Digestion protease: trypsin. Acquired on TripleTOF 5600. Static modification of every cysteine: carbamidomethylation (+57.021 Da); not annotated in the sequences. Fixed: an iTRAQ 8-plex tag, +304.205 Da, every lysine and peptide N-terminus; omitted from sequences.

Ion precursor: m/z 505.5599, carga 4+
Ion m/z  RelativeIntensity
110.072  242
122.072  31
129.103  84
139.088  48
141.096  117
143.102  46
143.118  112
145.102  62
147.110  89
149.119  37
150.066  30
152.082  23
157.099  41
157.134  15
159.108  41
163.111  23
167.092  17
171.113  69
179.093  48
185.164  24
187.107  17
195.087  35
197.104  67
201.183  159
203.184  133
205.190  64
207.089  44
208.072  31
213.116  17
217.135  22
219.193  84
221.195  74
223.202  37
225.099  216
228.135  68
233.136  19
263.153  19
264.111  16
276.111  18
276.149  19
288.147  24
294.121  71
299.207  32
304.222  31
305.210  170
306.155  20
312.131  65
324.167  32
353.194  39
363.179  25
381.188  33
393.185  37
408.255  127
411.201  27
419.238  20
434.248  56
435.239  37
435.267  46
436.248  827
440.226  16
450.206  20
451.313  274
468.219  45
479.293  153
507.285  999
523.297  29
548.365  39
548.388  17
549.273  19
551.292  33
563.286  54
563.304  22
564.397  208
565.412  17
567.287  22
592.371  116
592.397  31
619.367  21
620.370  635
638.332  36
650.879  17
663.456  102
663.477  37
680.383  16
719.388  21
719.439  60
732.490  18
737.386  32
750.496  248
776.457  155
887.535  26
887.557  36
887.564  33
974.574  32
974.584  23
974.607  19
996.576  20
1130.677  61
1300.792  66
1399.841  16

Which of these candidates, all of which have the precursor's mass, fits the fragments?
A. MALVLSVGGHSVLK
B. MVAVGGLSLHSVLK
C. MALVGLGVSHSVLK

The answer is MALVGLGVSHSVLK, option C. How many b and y ions does each candidate match? 11 for A, 6 for B and 14 for C.

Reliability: firm
Interpreted peaks:
b2	507.285
b1	436.248
b3	620.370
y1	451.313
y4	750.496
immonium H	110.072
y2	564.397
intact tag	305.210
b5	776.457
a2	479.293
a1	408.255
a3	592.371
internal GL-CO	143.118
internal GL	171.113
y10	1300.792
y8	1130.677
b4	719.439
y5-H2O²⁺	435.267
y3	663.477
y5	887.564
internal GVSH	381.188
y6	974.584
y4-H2O	732.490
internal VS	187.107
y11	1399.841